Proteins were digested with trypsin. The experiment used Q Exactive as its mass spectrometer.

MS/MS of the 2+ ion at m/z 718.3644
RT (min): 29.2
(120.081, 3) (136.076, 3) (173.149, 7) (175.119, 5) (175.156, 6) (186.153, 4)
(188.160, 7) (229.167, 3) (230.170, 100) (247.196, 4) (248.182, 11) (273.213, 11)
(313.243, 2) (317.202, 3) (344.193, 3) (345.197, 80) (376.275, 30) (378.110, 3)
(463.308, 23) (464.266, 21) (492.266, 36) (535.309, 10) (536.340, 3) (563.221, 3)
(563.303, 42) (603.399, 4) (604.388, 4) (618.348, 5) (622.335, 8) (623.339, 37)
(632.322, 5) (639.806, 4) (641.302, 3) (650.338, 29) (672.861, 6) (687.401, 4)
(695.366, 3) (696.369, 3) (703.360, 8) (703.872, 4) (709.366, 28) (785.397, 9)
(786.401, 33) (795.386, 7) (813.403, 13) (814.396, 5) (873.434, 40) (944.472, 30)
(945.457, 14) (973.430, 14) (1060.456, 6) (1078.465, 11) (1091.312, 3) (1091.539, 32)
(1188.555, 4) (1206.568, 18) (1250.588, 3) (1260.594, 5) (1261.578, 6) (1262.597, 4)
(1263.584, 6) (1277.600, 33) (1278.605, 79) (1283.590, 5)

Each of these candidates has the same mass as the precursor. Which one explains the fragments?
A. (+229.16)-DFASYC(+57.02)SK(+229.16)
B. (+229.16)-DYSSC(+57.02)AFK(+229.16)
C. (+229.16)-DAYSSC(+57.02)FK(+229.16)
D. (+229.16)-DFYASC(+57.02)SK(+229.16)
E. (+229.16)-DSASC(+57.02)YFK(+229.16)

A, sequence (+229.16)-DFASYC(+57.02)SK(+229.16). How many b and y ions does each candidate match? 14 for A, 4 for B, 4 for C, 10 for D and 4 for E.

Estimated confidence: 0.99
Annotation: intact tag (230.17), b1 (345.20), b3 (563.30), y5 (873.43), y3 (623.34), b2 (492.27), y4 (786.40), y7 (1091.54), y6 (944.47), y1 (376.28), b4 (650.34), p-18^2+ (709.37), y2 (463.31), a2 (464.27), b6 (973.43), b5 (813.40), a3 (535.31), b5-18 (795.39), b7 (1060.46), b4-18 (632.32), Y immonium (136.08), F immonium (120.08), a1 (317.20)